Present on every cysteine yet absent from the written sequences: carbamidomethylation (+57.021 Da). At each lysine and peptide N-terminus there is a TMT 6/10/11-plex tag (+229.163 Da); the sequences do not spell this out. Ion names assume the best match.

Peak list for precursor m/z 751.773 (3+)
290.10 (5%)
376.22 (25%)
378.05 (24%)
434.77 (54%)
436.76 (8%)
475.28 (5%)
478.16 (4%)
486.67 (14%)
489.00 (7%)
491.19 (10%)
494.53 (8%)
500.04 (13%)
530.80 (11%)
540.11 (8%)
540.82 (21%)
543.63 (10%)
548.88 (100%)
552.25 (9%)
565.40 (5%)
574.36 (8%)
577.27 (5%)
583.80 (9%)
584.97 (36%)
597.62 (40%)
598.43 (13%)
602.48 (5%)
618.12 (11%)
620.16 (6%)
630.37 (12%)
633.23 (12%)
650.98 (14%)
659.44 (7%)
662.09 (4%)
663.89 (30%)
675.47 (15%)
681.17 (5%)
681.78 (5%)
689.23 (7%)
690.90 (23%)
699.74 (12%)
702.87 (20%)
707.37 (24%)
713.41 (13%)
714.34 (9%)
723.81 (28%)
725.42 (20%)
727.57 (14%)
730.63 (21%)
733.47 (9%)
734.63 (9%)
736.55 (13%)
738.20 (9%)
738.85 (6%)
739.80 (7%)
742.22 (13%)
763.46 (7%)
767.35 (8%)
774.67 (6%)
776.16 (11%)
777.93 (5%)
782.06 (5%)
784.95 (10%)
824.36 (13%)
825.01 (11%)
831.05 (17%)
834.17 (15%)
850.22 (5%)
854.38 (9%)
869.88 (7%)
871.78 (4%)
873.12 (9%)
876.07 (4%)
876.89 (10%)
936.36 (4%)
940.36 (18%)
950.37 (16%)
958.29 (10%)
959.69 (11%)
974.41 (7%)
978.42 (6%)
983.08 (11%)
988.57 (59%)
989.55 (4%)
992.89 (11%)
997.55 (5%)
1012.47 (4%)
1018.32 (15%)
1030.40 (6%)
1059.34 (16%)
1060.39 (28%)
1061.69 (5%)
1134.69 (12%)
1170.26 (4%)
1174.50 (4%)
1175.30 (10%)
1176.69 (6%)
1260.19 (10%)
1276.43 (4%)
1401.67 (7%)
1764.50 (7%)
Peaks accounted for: y1 (376.22) | y7 (988.57) | y8++ (530.80) | y9 (1174.50) | b6++ (597.62) | b8++ (681.78) | y13-H2O++ (825.01) | b4-H3PO4++ (434.77) | b5-H2O (1061.69) | b6-H2O (1176.69) | b6-H3PO4++ (548.88) | b8-H3PO4++ or b7++ (633.23) | y13++ or b12-H3PO4++ (834.17) | y7 13C (989.55)
ID: KVS(+79.97)IIDAPDISSLK 99%
Share of listed intensity explained: 27% | Protein: GTPase IMAP family member 8 (GIMAP8, Q8ND71) | Protein's organism: Homo sapiens | Order not fixed by the main ion series: K1-I5, D9-L13

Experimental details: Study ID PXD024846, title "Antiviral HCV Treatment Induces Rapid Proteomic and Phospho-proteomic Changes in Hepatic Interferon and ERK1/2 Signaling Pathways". Material from Homo sapiens was analysed. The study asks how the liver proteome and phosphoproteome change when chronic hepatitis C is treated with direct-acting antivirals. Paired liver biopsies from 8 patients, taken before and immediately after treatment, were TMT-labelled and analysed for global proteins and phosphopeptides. Sample details: material: liver biopsy; clinical group: chronic hepatitis C virus infection; treatment: before and after direct-acting antiviral therapy mixed in TMT plex. MS used: Orbitrap Fusion. Fragment masses are of low resolution, good to about 0.5 m/z.